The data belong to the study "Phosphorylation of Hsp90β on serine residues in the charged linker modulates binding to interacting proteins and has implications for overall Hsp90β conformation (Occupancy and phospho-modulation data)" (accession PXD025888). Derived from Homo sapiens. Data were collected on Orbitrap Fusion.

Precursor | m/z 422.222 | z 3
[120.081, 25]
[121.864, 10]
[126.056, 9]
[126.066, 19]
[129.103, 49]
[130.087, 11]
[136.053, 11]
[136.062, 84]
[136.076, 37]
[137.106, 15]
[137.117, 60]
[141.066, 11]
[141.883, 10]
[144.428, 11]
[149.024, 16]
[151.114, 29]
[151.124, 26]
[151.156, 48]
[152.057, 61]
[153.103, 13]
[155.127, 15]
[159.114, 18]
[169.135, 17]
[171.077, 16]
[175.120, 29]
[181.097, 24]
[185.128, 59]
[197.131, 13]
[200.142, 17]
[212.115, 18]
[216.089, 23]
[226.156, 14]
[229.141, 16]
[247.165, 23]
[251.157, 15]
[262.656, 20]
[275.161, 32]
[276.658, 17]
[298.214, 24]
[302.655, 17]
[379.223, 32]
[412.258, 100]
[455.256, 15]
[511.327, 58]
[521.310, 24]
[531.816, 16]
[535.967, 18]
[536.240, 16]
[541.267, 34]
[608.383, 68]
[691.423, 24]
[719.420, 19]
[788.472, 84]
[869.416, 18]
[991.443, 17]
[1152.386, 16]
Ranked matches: {"NK[Label:13C(6)15N(2)]QPT[Phospho]PVNIR[Label:13C(6)15N(4)]": "confident"}
Chemical formula: C38[13C]12H88N11[15N]6O18P
Matched intensity: 31%
Bonds covered: 7 of 9
Protein match: Chromatin target of PRMT1 protein (CHTOP, Q9Y3Y2)
Peak identities: 185.128 y1; 251.157 b2; 298.214 y2; 379.223 b3; 412.258 y3; 511.327 y4; 608.383 y5; 691.423 y6-H3PO4; 788.472 y7-H3PO4; 869.416 y7-NH3